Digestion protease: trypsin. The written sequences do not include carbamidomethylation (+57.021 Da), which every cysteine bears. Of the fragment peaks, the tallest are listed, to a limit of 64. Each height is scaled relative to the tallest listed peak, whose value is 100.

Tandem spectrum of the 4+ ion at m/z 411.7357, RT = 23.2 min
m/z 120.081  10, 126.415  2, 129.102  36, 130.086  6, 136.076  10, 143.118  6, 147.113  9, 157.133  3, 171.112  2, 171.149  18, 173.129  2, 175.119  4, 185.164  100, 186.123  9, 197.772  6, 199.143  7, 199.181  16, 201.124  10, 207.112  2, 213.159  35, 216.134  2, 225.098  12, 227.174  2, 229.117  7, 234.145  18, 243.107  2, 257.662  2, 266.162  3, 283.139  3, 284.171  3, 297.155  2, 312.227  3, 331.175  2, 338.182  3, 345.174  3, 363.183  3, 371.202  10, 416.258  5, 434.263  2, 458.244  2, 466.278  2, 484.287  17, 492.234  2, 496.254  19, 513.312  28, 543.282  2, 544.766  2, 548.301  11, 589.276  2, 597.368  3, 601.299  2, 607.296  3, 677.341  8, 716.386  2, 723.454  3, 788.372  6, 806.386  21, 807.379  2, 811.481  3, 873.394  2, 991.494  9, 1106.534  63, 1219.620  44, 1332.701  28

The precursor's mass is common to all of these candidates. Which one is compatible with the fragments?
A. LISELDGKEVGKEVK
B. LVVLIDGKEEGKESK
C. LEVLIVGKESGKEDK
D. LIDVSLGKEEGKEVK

LVVLIDGKEEGKESK (B).

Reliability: high
Assignments:
| m/z | ion |
|---|---|
| 129.102 | y1-H2O |
| 130.086 | y1-NH3 |
| 147.113 | y1 |
| 171.149 | VV-CO internal |
| 185.164 | a2 |
| 186.123 | GK internal |
| 199.143 | VV internal |
| 199.181 | LI-CO internal |
| 201.124 | ID-CO internal |
| 213.159 | b2 |
| 216.134 | y2-H2O |
| 227.174 | LI internal |
| 229.117 | ID internal |
| 234.145 | y2 |
| 312.227 | b3 |
| 331.175 | y9+++ |
| 345.174 | y3-H2O |
| 363.183 | y3 |
| 484.287 | b9++ |
| 496.254 | y9++ |
| 544.766 | y10-H2O++ |
| 548.301 | y5 |
| 601.299 | y11-H2O++ |
| 677.341 | y6 |
| 716.386 | y13++ |
| 788.372 | y7-H2O |
| 806.386 | y7 |
| 991.494 | y9 |
| 1106.534 | y10 |
| 1219.620 | y11 |
| 1332.701 | y12 |